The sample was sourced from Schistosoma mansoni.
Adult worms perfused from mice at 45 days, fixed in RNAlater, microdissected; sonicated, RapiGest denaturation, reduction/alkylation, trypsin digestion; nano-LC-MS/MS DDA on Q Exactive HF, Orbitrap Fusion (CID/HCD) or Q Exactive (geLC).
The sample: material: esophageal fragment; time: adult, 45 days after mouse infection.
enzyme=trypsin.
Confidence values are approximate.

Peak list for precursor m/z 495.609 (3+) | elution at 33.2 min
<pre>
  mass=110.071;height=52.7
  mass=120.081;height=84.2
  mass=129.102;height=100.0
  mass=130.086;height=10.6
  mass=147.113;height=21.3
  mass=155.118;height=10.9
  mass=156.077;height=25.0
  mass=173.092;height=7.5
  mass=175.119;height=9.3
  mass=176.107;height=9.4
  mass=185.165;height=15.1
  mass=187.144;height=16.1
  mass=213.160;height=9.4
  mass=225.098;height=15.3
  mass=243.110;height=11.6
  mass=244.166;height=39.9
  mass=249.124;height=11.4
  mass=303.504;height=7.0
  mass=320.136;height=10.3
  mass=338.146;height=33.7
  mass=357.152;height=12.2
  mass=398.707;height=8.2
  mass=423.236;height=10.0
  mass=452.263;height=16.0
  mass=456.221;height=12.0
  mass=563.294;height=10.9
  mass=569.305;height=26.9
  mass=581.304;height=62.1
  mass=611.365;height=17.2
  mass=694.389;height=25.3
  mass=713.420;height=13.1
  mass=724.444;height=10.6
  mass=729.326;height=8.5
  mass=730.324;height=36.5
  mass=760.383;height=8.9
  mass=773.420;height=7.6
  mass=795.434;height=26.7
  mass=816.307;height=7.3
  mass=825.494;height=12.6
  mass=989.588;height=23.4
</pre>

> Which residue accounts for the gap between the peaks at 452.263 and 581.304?
Delta = 129.041; match: glutamate (E) (residue mass 129.043).

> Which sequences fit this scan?
LKTAFETIEAHPK (99%)

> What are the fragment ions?
Imm-H	110.071
Imm-F	120.081
y1-H2O	129.102
y1-NH3	130.086
y1	147.113
internal TA	173.092
y2	244.166
internal EAH-H2O	320.136
internal EAH	338.146
y4	452.263
y5-H2O	563.294
y5	581.304
y6	694.389
b7-H2O	773.420
y7	795.434